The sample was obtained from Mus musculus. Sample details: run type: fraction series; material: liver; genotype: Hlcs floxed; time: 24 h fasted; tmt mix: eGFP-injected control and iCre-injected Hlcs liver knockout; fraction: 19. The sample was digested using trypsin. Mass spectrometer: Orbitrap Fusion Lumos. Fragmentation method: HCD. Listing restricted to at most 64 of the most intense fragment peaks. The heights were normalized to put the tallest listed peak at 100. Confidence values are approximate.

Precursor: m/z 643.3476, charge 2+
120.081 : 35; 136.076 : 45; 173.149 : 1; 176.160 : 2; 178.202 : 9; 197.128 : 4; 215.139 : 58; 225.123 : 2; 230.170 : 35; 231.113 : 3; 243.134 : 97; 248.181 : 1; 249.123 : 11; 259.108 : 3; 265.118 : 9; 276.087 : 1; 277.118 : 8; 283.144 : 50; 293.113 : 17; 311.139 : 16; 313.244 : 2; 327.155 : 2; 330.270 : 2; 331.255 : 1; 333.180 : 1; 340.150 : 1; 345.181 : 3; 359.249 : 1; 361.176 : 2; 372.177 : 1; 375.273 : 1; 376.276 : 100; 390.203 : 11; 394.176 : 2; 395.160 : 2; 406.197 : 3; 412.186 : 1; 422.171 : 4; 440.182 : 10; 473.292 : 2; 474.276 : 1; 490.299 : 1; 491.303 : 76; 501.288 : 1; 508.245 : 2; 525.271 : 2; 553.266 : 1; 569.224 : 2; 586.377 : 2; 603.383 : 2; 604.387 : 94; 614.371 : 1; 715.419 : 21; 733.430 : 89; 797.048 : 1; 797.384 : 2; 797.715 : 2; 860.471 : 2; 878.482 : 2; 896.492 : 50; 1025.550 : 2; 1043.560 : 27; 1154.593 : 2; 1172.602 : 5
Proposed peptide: IEFYELDK[TMT6plex] - 99%
Elemental formula: C58[13C]4H93N10[15N]O18
Calculated monoisotopic mass: 1284.6805 Da
Precursor error: +0.1 ppm
Matched intensity: 94%
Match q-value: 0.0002
Neutral mass: 1284.681 Da
Order not shown by the fragments: none
Interpreted peaks: imm F (120.08) | imm Y (136.08) | a2 (215.14) | b2-H2O (225.12) | whole tag (230.17) | b2 (243.13) | int(EF-CO) (249.12) | int(EF-H2O) (259.11) | int(YE-CO) (265.12) | int(EF) (277.12) | int(FY-CO) (283.14) | int(YE) (293.11) | int(FY) (311.14) | y1-NH3 (359.25) | y1 (376.28) | b3 (390.20) | int(YEL) (406.20) | int(EFY-H2O) (422.17) | int(EFY) (440.18) | y2-H2O (473.29) | y2-NH3 (474.28) | y2 (491.30) | a4 (525.27) | b4 (553.27) | int(EFYE) (569.22) | y3-H2O (586.38) | y3 (604.39) | y4-H2O (715.42) | y4 (733.43) | y5-H2O (878.48) | y5 (896.49) | y6-H2O (1025.55) | y6 (1043.56) | y7-H2O (1154.59) | y7 (1172.60)